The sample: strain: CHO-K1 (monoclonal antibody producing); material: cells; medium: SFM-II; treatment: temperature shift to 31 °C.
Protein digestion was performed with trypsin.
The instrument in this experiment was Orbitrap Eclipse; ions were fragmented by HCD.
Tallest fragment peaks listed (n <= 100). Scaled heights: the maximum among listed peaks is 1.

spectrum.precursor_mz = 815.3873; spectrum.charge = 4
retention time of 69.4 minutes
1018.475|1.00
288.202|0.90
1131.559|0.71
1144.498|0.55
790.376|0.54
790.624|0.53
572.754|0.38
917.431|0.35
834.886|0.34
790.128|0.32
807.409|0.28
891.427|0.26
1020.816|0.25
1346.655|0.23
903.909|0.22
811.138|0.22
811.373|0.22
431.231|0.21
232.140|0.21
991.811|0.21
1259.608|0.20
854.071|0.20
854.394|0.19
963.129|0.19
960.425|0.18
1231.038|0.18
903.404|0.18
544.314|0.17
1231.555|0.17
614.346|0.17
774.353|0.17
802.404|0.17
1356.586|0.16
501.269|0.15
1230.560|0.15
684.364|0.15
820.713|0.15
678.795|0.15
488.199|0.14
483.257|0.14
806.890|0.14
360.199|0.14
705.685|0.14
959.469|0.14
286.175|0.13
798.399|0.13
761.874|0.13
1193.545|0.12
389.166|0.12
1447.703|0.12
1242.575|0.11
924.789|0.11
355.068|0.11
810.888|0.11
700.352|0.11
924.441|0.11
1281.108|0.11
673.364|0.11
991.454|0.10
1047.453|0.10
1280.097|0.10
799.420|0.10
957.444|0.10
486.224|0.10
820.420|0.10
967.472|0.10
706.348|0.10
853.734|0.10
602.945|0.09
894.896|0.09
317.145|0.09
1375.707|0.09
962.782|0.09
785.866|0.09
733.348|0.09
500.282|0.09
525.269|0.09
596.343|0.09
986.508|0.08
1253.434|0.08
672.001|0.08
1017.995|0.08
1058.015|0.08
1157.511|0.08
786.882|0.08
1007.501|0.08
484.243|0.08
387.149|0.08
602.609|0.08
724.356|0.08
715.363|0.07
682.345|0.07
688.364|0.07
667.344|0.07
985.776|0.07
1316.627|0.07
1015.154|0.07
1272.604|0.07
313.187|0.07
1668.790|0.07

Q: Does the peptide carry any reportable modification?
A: Yes, this peptide has carbamidomethylation on C24.

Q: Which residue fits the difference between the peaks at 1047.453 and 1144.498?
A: Subtraction gives 97.045, which matches the residue mass of proline (P) (97.053).

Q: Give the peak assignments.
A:
| m/z | ion |
|---|---|
| 288.202 | y2 |
| 313.187 | int PSK |
| 387.149 | int PSSD |
| 389.166 | int SSDV |
| 483.257 | y4-NH3 |
| 488.199 | b5 |
| 500.282 | y4 |
| 525.269 | int PSKPD |
| 572.754 | y10^2+ |
| 602.609 | y16^3+ |
| 602.945 | y16^3+ iso1 |
| 667.344 | b18^3+ |
| 678.795 | y12^2+ |
| 682.345 | b7-H2O |
| 700.352 | b7 |
| 705.685 | b19^3+ |
| 733.348 | y19^3+ |
| 774.353 | y6 |
| 786.882 | b14-H2O^2+ |
| 790.128 | y28^4+ |
| 790.376 | y28^4+ iso1 |
| 790.624 | y28^4+ iso2 |
| 799.420 | b8 |
| 810.888 | prec-H2O^4+ |
| 811.138 | prec-NH3^4+ |
| 820.713 | y21^3+ |
| 834.886 | y15^2+ |
| 853.734 | y22^3+ |
| 854.071 | y22^3+ iso1 |
| 891.427 | y23^3+ |
| 894.896 | y16-NH3^2+ |
| 903.404 | y7 |
| 924.441 | y24^3+ |
| 960.425 | y8 |
| 962.782 | y25^3+ |
| 967.472 | y17^2+ |
| 991.811 | y26^3+ |
| 1017.995 | y18^2+ |
| 1020.816 | y27^3+ |
| 1047.453 | y9 |
| 1058.015 | b19^2+ |
| 1144.498 | y10 |
| 1230.560 | y21^2+ |
| 1280.097 | y22^2+ |
| 1356.586 | y12 |
| 1668.790 | y15 |

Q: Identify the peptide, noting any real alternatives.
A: TPSSDVLVFDYTKHPSKPDPSGEC[Carbamidomethyl]NPDLR, probability 0.99